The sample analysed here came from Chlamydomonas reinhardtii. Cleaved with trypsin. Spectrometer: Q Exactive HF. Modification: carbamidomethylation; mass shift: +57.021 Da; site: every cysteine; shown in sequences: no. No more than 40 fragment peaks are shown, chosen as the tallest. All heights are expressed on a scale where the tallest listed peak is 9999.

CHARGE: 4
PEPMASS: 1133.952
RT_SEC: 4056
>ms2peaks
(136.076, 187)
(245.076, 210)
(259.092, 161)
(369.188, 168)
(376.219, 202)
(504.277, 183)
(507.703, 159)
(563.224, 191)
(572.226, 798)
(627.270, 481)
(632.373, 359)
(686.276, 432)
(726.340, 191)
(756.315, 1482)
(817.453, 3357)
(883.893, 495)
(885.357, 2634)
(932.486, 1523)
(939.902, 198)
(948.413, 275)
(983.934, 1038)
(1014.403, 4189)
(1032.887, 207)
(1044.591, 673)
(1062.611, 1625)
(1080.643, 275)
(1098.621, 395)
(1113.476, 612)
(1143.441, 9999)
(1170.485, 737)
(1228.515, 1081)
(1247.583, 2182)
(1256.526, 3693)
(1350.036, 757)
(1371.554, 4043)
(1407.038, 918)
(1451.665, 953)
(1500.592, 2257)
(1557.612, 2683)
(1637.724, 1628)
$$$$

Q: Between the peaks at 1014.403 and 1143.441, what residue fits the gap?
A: gap=129.038; residue=glutamate (E); residue mass=129.043

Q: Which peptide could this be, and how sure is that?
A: RPDEEEEEELDEGYNDEDDEEAEEGEGFGEEN(+0.98)GQKQTQK (98%)

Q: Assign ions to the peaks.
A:
ion	m/z
Y immonium	136.076
internal DE	245.076
internal EE	259.092
b3+	369.188
y3+	376.219
y4+	504.277
b8++	507.703
b9-H2O++	563.224
b9++	572.226
b5+	627.270
y5+	632.373
b11++	686.276
y13++	726.340
b6+	756.315
y7+	817.453
y16++	883.893
b7+	885.357
y8+	932.486
y17-NH3++	939.902
y17++	948.413
y18++	983.934
b8+	1014.403
b9+	1143.441
y21++	1170.485
y11+	1247.583
b10+	1256.526
y24++	1350.036
b11+	1371.554
y13+	1451.665
b12+	1500.592
b13+	1557.612
y15+	1637.724

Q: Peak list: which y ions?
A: y3, y4, y5, y7, y8, y11, y13, y15, y16, y17, y18, y21 and y24.

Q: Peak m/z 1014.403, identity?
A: The peak at m/z 1014.403 is b8+: the first 8 residues (RPDEEEEE), charge 1+.